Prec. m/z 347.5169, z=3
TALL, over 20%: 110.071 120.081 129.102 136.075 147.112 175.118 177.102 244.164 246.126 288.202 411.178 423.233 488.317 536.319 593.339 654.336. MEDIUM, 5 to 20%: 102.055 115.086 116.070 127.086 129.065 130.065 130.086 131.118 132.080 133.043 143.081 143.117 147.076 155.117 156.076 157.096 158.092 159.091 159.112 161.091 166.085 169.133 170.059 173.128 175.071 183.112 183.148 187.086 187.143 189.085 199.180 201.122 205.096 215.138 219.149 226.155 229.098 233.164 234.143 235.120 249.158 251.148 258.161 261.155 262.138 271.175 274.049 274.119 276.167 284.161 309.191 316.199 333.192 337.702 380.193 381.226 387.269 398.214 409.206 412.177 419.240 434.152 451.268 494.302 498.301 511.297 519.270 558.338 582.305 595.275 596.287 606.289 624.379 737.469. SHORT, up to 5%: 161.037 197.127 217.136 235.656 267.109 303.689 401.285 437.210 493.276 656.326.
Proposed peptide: IC[Carbamidomethyl]IC[Carbamidomethyl]IHPK
Match confidence: 0.99
Molecular formula: C45H77N13O11S2
Error: -1.7 ppm
Matched intensity: 22%
Cleavages seen: 6 of 7
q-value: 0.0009
Measured neutral mass: 1039.529 Da
Stretches of unproven order: I1-C2
Annotated peaks:
147.112: y1
244.164: y2
381.226: y3
494.302: y4
654.336: y5
274.119: b2
129.102: y1-H2O
130.086: y1-NH3
226.155: y2-H2O
246.126: a2
110.071: immonium H
133.043: immonium C(cam)

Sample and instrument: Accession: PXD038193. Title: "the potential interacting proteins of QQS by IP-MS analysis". Biological source: Arabidopsis thaliana. The proteins underwent trypsin digestion. Note that the data were acquired on LTQ with HCD fragmentation.